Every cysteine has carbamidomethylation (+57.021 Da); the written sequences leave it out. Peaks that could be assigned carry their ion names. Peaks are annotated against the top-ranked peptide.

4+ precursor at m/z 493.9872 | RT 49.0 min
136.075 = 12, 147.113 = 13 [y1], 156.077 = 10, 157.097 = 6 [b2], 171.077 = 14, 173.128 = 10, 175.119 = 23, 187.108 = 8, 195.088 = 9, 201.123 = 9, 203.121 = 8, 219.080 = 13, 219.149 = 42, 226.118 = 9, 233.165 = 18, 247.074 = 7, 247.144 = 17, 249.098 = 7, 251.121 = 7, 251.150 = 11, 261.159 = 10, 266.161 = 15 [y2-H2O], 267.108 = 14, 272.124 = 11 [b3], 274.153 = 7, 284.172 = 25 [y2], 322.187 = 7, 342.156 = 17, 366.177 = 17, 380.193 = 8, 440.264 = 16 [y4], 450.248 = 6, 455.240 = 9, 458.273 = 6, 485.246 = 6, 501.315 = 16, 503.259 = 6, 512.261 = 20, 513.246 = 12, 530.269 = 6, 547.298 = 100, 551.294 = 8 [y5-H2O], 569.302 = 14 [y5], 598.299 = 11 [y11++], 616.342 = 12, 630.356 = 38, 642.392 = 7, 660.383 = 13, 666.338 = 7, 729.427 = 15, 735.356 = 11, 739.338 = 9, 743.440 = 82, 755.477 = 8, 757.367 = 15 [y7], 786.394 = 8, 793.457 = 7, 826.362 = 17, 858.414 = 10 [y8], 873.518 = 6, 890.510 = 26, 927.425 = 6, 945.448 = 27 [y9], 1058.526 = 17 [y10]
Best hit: VGDMFVEHLSTGMEGVHK (high, 99%)
PTMs: none | Chemical formula: C85H133N23O27S2 | Theoretical neutral mass: 1971.9183 Da | Matched intensity: 20% | Bond coverage: 11 of 17 | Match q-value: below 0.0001

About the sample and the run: Sample origin: Ovis aries. The sample: strain: hair sheep. Cleavage enzyme: trypsin. Spectra from Q Exactive Plus.